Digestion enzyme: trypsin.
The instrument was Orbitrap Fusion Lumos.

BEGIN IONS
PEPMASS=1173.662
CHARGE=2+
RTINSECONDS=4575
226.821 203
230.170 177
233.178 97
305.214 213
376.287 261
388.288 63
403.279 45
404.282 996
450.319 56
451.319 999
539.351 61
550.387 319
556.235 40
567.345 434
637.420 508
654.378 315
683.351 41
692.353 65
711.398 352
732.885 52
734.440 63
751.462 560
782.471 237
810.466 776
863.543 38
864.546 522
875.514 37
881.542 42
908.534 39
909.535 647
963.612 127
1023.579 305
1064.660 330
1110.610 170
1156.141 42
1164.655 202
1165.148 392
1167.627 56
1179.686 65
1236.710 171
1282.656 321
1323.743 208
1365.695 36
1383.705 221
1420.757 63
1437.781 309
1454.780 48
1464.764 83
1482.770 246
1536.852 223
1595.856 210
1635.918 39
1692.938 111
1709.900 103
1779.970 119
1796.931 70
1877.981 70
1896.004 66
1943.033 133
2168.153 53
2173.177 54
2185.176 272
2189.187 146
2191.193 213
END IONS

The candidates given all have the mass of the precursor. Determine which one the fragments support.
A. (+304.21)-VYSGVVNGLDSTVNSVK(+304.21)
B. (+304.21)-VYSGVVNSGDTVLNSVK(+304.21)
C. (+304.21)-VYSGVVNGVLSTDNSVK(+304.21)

(+304.21)-VYSGVVNSGDTVLNSVK(+304.21), labeled B. How many b and y ions match? 22 for A, 32 for B and 23 for C.

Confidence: 99%
Annotated peaks: 305.21 is cleaved tag, 376.29 is a1, 404.28 is b1, 451.32 is y1, 539.35 is a2, 550.39 is y2, 567.35 is b2, 637.42 is y3, 654.38 is b3, 711.40 is b4, 734.44 is y4-NH3, 751.46 is y4, 782.47 is a5, 810.47 is b5, 864.55 is y5, 881.54 is a6, 909.54 is b6, 963.61 is y6, 1023.58 is b7, 1064.66 is y7, 1110.61 is b8, 1164.66 is p-H2O²⁺, 1165.15 is p-NH3²⁺, 1167.63 is b9, 1179.69 is y8, 1236.71 is y9, 1282.66 is b10, 1323.74 is y10, 1365.70 is b11-H2O, 1383.71 is b11, 1420.76 is y11-NH3, 1437.78 is y11, 1454.78 is a12, 1464.76 is b12-H2O, 1482.77 is b12, 1536.85 is y12, 1595.86 is b13, 1635.92 is y13, 1692.94 is y14, 1709.90 is b14, 1779.97 is y15, 1796.93 is b15, 1877.98 is b16-H2O, 1896.00 is b16, 1943.03 is y16